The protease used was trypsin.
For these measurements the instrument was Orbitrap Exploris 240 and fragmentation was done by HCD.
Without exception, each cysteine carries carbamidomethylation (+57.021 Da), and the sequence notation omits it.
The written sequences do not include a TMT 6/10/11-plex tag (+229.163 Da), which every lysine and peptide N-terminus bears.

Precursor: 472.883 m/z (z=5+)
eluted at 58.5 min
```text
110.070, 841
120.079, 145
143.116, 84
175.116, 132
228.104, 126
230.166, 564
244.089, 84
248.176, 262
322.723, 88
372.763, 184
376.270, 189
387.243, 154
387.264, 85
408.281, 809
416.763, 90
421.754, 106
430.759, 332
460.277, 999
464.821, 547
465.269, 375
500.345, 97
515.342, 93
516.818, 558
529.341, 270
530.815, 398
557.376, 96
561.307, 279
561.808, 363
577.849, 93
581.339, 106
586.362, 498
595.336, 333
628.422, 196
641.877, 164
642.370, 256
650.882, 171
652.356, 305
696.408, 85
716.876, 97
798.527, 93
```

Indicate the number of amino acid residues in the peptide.
Residues: 15.

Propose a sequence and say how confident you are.
GKESSIENEIAVLRK [0.99]

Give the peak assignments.
408.281,y5++
230.166,intact tag
464.821,y6++
586.362,y8++
530.815,b6++
465.269,b5-H2O++
595.336,b7++
430.759,b4++
652.356,b8++
529.341,y7++
642.370,y9-NH3++
628.422,y3-NH3+
376.270,y1+
372.763,y4++
650.882,y9++
641.877,y9-H2O++
387.243,b3++
421.754,b4-H2O++
716.876,b9++
798.527,y5-NH3+
515.342,y2-NH3+
577.849,y8-NH3++
322.723,b2++
244.089,int(EN)

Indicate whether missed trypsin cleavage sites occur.
2 missed, following K2 and R14.

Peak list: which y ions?
y1, y4, y5, y6, y7, y8 and y9.